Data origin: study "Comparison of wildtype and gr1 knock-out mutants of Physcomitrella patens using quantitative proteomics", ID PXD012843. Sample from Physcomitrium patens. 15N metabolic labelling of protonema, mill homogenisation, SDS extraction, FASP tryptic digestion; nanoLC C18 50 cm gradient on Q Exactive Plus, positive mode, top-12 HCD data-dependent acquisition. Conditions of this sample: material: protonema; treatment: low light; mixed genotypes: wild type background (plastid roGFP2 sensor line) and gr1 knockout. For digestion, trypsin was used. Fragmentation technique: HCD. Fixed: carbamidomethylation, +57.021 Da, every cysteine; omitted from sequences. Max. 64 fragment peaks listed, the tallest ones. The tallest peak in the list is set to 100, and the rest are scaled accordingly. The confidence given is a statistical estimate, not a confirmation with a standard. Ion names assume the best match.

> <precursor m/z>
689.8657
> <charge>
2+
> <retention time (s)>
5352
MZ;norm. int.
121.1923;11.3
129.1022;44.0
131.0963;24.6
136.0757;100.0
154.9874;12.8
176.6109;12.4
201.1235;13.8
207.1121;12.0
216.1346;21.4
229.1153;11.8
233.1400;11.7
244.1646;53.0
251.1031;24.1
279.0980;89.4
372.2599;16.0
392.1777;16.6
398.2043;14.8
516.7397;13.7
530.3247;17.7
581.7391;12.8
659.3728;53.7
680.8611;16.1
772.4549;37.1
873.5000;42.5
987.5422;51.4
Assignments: {"y1-H2O": 129.1022, "immonium Y": 136.0757, "DL-CO internal": 201.1235, "SK internal": 216.1346, "DL internal": 229.1153, "y2": 244.1646, "a2": 251.1031, "b2": 279.0980, "y3": 372.2599, "b3": 392.1777, "y5": 530.3247, "y6": 659.3728, "precursor-H2O^2": 680.8611, "y7": 772.4549, "y8": 873.5000, "y9": 987.5422}
Peptide: YDLNTIEASKPK - high
Chemical formula: C61H99N15O21
Theoretical neutral mass: 1377.7140 Da
Taxon: Physcomitrium patens
Neutral mass: 1377.717 Da